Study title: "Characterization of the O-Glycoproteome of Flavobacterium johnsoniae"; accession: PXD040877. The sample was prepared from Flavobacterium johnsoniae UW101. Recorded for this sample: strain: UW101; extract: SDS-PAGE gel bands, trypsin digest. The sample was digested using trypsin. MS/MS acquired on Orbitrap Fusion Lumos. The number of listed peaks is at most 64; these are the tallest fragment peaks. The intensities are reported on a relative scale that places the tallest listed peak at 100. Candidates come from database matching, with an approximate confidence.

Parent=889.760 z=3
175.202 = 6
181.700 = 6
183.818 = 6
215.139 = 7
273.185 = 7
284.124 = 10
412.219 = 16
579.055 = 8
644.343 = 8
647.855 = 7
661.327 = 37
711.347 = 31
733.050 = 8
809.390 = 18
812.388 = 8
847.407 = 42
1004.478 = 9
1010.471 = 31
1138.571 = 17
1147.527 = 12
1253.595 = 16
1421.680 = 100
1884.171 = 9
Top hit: IEKDTM(ox)GEVQVPADKYWGAQTER (prob. 90%)
Mods: oxidation on M6
Chemical formula: C115H179N31O40S
Theoretical neutral mass: 2666.2646 Da
Matched intensity: 76%
Bonds covered: 7 of 22
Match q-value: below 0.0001
Protein: Fumarate hydratase class II (fumC, A5FAJ1)
Location: 5-27
Taxon: Flavobacterium johnsoniae
Measured neutral mass: 2666.258 Da
Residues whose order the peaks leave open: I1-Q10, P12-A13, G18-R23
Interpreted peaks: a2+ (215.139), int PAD (284.124), int PADK (412.219), y6+ (661.327), y12++ (711.347), y7+ (847.407), y8+ (1010.471), y9+ (1138.571), b10+ (1147.527), y10+ (1253.595), y12+ (1421.680)